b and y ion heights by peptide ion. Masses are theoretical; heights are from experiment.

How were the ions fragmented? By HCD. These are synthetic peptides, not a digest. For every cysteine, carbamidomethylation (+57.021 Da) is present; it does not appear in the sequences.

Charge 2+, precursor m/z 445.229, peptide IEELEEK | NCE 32
mz = 147.113, intensity = 25.0, assignment = y1
mz = 243.134, intensity = 73.0, assignment = b2
mz = 259.645, intensity = 1.0, assignment = y4++
mz = 276.155, intensity = 56.0, assignment = y2
mz = 372.177, intensity = 35.0, assignment = b3
mz = 405.198, intensity = 33.0, assignment = y3
mz = 518.282, intensity = 40.0, assignment = y4
mz = 647.325, intensity = 81.0, assignment = y5
mz = 776.367, intensity = 100.0, assignment = y6

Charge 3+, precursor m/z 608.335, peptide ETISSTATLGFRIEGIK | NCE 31
mz = 147.113, intensity = 10.0, assignment = y1
mz = 231.098, intensity = 11.0, assignment = b2
mz = 260.197, intensity = 2.0, assignment = y2
mz = 317.218, intensity = 9.0, assignment = y3
mz = 446.261, intensity = 2.0, assignment = y4
mz = 460.272, intensity = 3.0, assignment = y8++
mz = 516.814, intensity = 4.0, assignment = y9++
mz = 559.345, intensity = 2.0, assignment = y5
mz = 567.338, intensity = 12.0, assignment = y10++
mz = 602.856, intensity = 19.0, assignment = y11++
mz = 653.380, intensity = 28.0, assignment = y12++
mz = 696.896, intensity = 46.0, assignment = y13++
mz = 715.446, intensity = 2.0, assignment = y6
mz = 740.412, intensity = 100.0, assignment = y14++
mz = 796.954, intensity = 26.0, assignment = y15++
mz = 847.478, intensity = 2.0, assignment = y16++
mz = 862.515, intensity = 2.0, assignment = y7
mz = 919.536, intensity = 17.0, assignment = y8
mz = 1032.620, intensity = 7.0, assignment = y9
mz = 1133.668, intensity = 8.0, assignment = y10
mz = 1204.705, intensity = 4.0, assignment = y11
mz = 1305.753, intensity = 2.0, assignment = y12

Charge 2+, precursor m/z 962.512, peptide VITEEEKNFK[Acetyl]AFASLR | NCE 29
mz = 175.119, intensity = 15.0, assignment = y1
mz = 213.160, intensity = 21.0, assignment = b2
mz = 288.203, intensity = 2.0, assignment = y2
mz = 314.207, intensity = 9.0, assignment = b3
mz = 375.235, intensity = 16.0, assignment = y3
mz = 443.250, intensity = 8.0, assignment = b4
mz = 446.272, intensity = 17.0, assignment = y4
mz = 572.293, intensity = 11.0, assignment = b5
mz = 593.341, intensity = 22.0, assignment = y5
mz = 612.348, intensity = 14.0, assignment = y10++
mz = 664.378, intensity = 37.0, assignment = y6
mz = 676.870, intensity = 12.0, assignment = y11++
mz = 701.335, intensity = 8.0, assignment = b6
mz = 741.391, intensity = 15.0, assignment = y12++
mz = 805.912, intensity = 14.0, assignment = y13++
mz = 829.430, intensity = 7.0, assignment = b7
mz = 834.483, intensity = 29.0, assignment = y7
mz = 856.436, intensity = 100.0, assignment = y14++
mz = 912.978, intensity = 27.0, assignment = y15++
mz = 943.473, intensity = 11.0, assignment = b8
mz = 981.552, intensity = 39.0, assignment = y8
mz = 1090.542, intensity = 7.0, assignment = b9
mz = 1095.595, intensity = 82.0, assignment = y9
mz = 1223.690, intensity = 39.0, assignment = y10
mz = 1260.647, intensity = 7.0, assignment = b10
mz = 1331.684, intensity = 2.0, assignment = b11
mz = 1352.732, intensity = 33.0, assignment = y11
mz = 1478.753, intensity = 2.0, assignment = b12
mz = 1481.775, intensity = 21.0, assignment = y12
mz = 1610.817, intensity = 9.0, assignment = y13
mz = 1711.865, intensity = 19.0, assignment = y14

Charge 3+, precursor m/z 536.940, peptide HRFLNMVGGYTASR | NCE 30
mz = 175.119, intensity = 3.0, assignment = y1
mz = 262.151, intensity = 2.0, assignment = y2
mz = 277.664, intensity = 2.0, assignment = b4++
mz = 294.167, intensity = 2.0, assignment = b2
mz = 299.153, intensity = 1.0, assignment = y5++
mz = 333.188, intensity = 6.0, assignment = y3
mz = 334.685, intensity = 41.0, assignment = b5++
mz = 400.205, intensity = 49.0, assignment = b6++
mz = 434.236, intensity = 15.0, assignment = y4
mz = 441.236, intensity = 3.0, assignment = b3
mz = 449.739, intensity = 10.0, assignment = b7++
mz = 478.250, intensity = 4.0, assignment = b8++
mz = 506.761, intensity = 3.0, assignment = b9++
mz = 554.320, intensity = 2.0, assignment = b4
mz = 597.299, intensity = 6.0, assignment = y5
mz = 654.321, intensity = 12.0, assignment = y6
mz = 668.363, intensity = 25.0, assignment = b5
mz = 711.342, intensity = 100.0, assignment = y7
mz = 736.377, intensity = 1.0, assignment = y13++
mz = 799.403, intensity = 28.0, assignment = b6
mz = 810.410, intensity = 13.0, assignment = y8
mz = 898.472, intensity = 3.0, assignment = b7
mz = 941.451, intensity = 2.0, assignment = y9
mz = 1012.515, intensity = 2.0, assignment = b9

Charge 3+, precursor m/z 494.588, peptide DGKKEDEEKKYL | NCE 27
mz = 132.102, intensity = 46.7, assignment = y1
mz = 173.056, intensity = 6.7, assignment = b2
mz = 276.181, intensity = 13.3, assignment = y4++
mz = 279.648, intensity = 6.7, assignment = b5++
mz = 295.165, intensity = 40.0, assignment = y2
mz = 301.151, intensity = 3.3, assignment = b3
mz = 337.161, intensity = 36.7, assignment = b6++
mz = 340.703, intensity = 53.3, assignment = y5++
mz = 401.682, intensity = 16.7, assignment = b7++
mz = 405.224, intensity = 83.3, assignment = y6++
mz = 423.260, intensity = 13.3, assignment = y3
mz = 429.246, intensity = 10.0, assignment = b4
mz = 462.737, intensity = 40.0, assignment = y7++
mz = 466.204, intensity = 16.7, assignment = b8++
mz = 527.259, intensity = 16.7, assignment = y8++
mz = 530.251, intensity = 23.3, assignment = b9++
mz = 551.355, intensity = 26.7, assignment = y4
mz = 558.288, intensity = 23.3, assignment = b5
mz = 591.306, intensity = 70.0, assignment = y9++
mz = 594.299, intensity = 86.7, assignment = b10++
mz = 655.354, intensity = 13.3, assignment = y10++
mz = 673.315, intensity = 63.3, assignment = b6
mz = 675.830, intensity = 100.0, assignment = b11++
mz = 680.398, intensity = 13.3, assignment = y5
mz = 683.864, intensity = 23.3, assignment = y11++
mz = 802.358, intensity = 23.3, assignment = b7
mz = 809.440, intensity = 10.0, assignment = y6
mz = 931.400, intensity = 6.7, assignment = b8
mz = 1059.495, intensity = 6.7, assignment = b9

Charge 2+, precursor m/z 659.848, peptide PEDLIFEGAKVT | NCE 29
mz = 120.066, intensity = 41.0, assignment = y1
mz = 219.134, intensity = 23.0, assignment = y2
mz = 227.103, intensity = 72.0, assignment = b2
mz = 342.130, intensity = 93.0, assignment = b3
mz = 347.229, intensity = 23.0, assignment = y3
mz = 455.214, intensity = 100.0, assignment = b4
mz = 475.287, intensity = 20.0, assignment = y5
mz = 568.298, intensity = 40.0, assignment = b5
mz = 600.319, intensity = 73.0, assignment = b11++
mz = 604.330, intensity = 25.0, assignment = y6
mz = 715.366, intensity = 11.0, assignment = b6
mz = 751.398, intensity = 59.0, assignment = y7
mz = 844.409, intensity = 18.0, assignment = b7
mz = 864.483, intensity = 36.0, assignment = y8
mz = 901.430, intensity = 13.0, assignment = b8
mz = 972.467, intensity = 30.0, assignment = b9
mz = 977.567, intensity = 11.0, assignment = y9
mz = 1092.594, intensity = 39.0, assignment = y10
mz = 1100.562, intensity = 27.0, assignment = b10
mz = 1221.636, intensity = 11.0, assignment = y11

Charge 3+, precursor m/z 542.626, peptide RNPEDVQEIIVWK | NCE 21
mz = 147.113, intensity = 7.0, assignment = y1
mz = 249.127, intensity = 4.0, assignment = b4++
mz = 271.151, intensity = 9.0, assignment = b2
mz = 306.640, intensity = 12.0, assignment = b5++
mz = 329.718, intensity = 3.0, assignment = y5++
mz = 333.192, intensity = 19.0, assignment = y2
mz = 356.175, intensity = 31.0, assignment = b6++
mz = 394.239, intensity = 2.0, assignment = y6++
mz = 420.204, intensity = 18.0, assignment = b7++
mz = 432.261, intensity = 22.0, assignment = y3
mz = 458.269, intensity = 18.0, assignment = y7++
mz = 484.725, intensity = 31.0, assignment = b8++
mz = 497.247, intensity = 9.0, assignment = b4
mz = 507.803, intensity = 4.0, assignment = y8++
mz = 541.267, intensity = 19.0, assignment = b9++
mz = 545.345, intensity = 37.0, assignment = y4
mz = 597.809, intensity = 13.0, assignment = b10++
mz = 612.274, intensity = 100.0, assignment = b5
mz = 647.344, intensity = 5.0, assignment = b11++
mz = 658.429, intensity = 36.0, assignment = y5
mz = 711.342, intensity = 57.0, assignment = b6
mz = 740.383, intensity = 2.0, assignment = b12++
mz = 787.471, intensity = 76.0, assignment = y6
mz = 839.401, intensity = 15.0, assignment = b7
mz = 915.530, intensity = 37.0, assignment = y7
mz = 968.443, intensity = 19.0, assignment = b8
mz = 1081.527, intensity = 5.0, assignment = b9
mz = 1293.680, intensity = 2.0, assignment = b11